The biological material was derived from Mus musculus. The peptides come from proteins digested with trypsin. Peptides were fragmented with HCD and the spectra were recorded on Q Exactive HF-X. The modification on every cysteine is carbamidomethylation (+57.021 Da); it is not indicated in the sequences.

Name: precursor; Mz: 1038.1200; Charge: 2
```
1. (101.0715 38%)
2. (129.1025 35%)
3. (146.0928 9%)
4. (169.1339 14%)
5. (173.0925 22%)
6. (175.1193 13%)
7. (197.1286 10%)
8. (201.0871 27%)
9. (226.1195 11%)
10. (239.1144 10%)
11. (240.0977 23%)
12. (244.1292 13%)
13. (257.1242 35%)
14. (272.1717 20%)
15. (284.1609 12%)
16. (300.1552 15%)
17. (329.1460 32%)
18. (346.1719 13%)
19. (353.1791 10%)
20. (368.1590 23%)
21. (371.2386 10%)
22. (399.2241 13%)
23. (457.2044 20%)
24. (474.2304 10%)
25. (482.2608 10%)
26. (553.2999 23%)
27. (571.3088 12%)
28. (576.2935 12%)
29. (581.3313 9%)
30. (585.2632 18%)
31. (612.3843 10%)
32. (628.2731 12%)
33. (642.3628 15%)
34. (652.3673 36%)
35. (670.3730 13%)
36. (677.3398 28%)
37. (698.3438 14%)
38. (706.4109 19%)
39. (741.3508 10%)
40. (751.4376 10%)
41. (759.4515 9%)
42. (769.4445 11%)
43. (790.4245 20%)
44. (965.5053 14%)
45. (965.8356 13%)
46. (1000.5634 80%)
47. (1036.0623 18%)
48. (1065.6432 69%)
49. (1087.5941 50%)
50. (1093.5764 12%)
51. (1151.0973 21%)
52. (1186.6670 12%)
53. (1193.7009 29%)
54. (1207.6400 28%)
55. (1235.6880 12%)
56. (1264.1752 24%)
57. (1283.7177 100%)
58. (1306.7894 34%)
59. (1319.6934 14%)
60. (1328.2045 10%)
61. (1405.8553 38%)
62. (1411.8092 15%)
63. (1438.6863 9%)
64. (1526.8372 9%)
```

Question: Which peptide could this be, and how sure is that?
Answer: AVEVATVVIQPTALQLAVPR 98%

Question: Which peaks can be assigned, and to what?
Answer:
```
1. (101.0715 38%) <immonium Q>
2. (129.1025 35%) <unknown>
3. (146.0928 9%) <unknown>
4. (169.1339 14%) <unknown>
5. (173.0925 22%) <unknown>
6. (175.1193 13%) <y1>
7. (197.1286 10%) <unknown>
8. (201.0871 27%) <unknown>
9. (226.1195 11%) <unknown>
10. (239.1144 10%) <unknown>
11. (240.0977 23%) <unknown>
12. (244.1292 13%) <unknown>
13. (257.1242 35%) <unknown>
14. (272.1717 20%) <y2>
15. (284.1609 12%) <unknown>
16. (300.1552 15%) <b3>
17. (329.1460 32%) <unknown>
18. (346.1719 13%) <unknown>
19. (353.1791 10%) <unknown>
20. (368.1590 23%) <unknown>
21. (371.2386 10%) <y3>
22. (399.2241 13%) <b4>
23. (457.2044 20%) <unknown>
24. (474.2304 10%) <unknown>
25. (482.2608 10%) <unknown>
26. (553.2999 23%) <b6-H2O>
27. (571.3088 12%) <b6>
28. (576.2935 12%) <unknown>
29. (581.3313 9%) <unknown>
30. (585.2632 18%) <unknown>
31. (612.3843 10%) <unknown>
32. (628.2731 12%) <unknown>
33. (642.3628 15%) <unknown>
34. (652.3673 36%) <b7-H2O>
35. (670.3730 13%) <b7>
36. (677.3398 28%) <unknown>
37. (698.3438 14%) <unknown>
38. (706.4109 19%) <unknown>
39. (741.3508 10%) <unknown>
40. (751.4376 10%) <b8-H2O>
41. (759.4515 9%) <unknown>
42. (769.4445 11%) <b8>
43. (790.4245 20%) <unknown>
44. (965.5053 14%) <unknown>
45. (965.8356 13%) <unknown>
46. (1000.5634 80%) <unknown>
47. (1036.0623 18%) <unknown>
48. (1065.6432 69%) <y10>
49. (1087.5941 50%) <unknown>
50. (1093.5764 12%) <unknown>
51. (1151.0973 21%) <unknown>
52. (1186.6670 12%) <unknown>
53. (1193.7009 29%) <y11>
54. (1207.6400 28%) <unknown>
55. (1235.6880 12%) <unknown>
56. (1264.1752 24%) <unknown>
57. (1283.7177 100%) <unknown>
58. (1306.7894 34%) <y12>
59. (1319.6934 14%) <unknown>
60. (1328.2045 10%) <unknown>
61. (1405.8553 38%) <y13>
62. (1411.8092 15%) <unknown>
63. (1438.6863 9%) <unknown>
64. (1526.8372 9%) <unknown>
```

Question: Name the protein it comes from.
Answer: Prostaglandin F2 receptor negative regulator (Ptgfrn, Q9WV91), residues 266 to 285.

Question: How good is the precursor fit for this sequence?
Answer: The calculated m/z comes out at 1038.1148, for an error of +5.0 ppm.